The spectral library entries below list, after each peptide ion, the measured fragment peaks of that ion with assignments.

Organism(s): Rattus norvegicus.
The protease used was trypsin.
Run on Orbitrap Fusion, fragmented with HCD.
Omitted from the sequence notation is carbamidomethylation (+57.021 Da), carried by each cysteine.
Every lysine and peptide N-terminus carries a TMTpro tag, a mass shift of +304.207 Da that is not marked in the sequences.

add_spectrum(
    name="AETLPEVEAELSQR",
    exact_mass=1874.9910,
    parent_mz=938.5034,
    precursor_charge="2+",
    peaks=[(1719.879, 518), (1718.878, 332), (1715.864, 563), (1714.865, 301), (1703.864, 147), (1500.751, 155, "y13"), (1371.709, 234, "y12"), (1270.662, 142, "y11"), (1215.617, 240), (1157.577, 823, "y10"), (945.521, 151, "b6"), (931.483, 235, "y8"), (838.411, 159), (725.328, 194), (719.426, 712, "b4"), (703.373, 384, "y6"), (701.414, 115, "b4-H2O"), (691.431, 162, "a4"), (661.420, 199), (606.342, 589, "b3"), (602.341, 383), (588.331, 118, "b3-H2O"), (560.372, 247), (548.373, 1000), (505.294, 355, "b2"), (503.294, 410, "y4"), (461.304, 253), (455.214, 145, "internal PEVE"), (451.320, 171), (433.309, 113), (404.283, 205), (376.252, 424, "b1"), (362.236, 234), (348.257, 205, "a1"), (305.215, 447, "cleaved tag"), (233.180, 216), (230.170, 467), (227.103, 127, "internal PE"), (175.119, 483, "y1"), (173.502, 172)]
)
How sure: 99%